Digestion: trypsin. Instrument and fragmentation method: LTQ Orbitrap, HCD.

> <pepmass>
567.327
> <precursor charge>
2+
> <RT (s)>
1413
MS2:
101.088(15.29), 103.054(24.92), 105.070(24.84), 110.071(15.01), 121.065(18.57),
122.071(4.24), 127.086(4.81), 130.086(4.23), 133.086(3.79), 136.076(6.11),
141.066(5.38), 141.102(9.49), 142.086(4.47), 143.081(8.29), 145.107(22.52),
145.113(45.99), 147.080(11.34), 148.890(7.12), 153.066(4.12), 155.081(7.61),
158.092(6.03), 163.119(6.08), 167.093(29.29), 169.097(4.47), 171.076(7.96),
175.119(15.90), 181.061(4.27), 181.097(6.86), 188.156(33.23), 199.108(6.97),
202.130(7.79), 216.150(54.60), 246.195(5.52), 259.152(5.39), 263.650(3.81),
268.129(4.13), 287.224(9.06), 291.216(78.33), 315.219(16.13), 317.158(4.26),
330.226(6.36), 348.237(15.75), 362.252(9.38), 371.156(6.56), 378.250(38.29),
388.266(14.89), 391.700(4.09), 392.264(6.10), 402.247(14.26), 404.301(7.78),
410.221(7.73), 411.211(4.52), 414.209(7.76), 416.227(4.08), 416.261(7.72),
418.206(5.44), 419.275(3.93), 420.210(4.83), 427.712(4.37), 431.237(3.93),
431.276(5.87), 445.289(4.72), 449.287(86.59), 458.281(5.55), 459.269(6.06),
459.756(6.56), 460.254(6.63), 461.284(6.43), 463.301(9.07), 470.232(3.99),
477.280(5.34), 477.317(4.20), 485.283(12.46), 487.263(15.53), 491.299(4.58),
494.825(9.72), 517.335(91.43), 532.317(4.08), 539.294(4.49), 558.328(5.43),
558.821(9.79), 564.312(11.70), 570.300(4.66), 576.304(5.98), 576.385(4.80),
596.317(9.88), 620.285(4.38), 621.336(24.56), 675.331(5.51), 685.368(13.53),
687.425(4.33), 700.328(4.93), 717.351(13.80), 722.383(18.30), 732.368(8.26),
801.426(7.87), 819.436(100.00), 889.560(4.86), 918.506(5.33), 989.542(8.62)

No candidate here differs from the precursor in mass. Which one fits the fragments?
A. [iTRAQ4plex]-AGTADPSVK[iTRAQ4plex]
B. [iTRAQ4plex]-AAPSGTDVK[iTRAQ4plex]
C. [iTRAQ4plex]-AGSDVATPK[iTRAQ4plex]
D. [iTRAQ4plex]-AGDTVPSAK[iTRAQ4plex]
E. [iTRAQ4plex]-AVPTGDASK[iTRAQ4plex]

Option E.

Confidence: 90%
Peak assignments:
188.156  a1
216.150  b1
287.224  a2
291.216  y1
315.219  b2
371.156  int PTGD
378.250  y2
410.221  y7²⁺
431.276  y3-H2O
449.287  y3
459.756  y8²⁺
460.254  y8²⁺ isotope
558.328  precursor-H2O²⁺
558.821  precursor-NH3²⁺
564.312  y4
621.336  y5
685.368  b6
722.383  y6
801.426  y7-H2O
819.436  y7
918.506  y8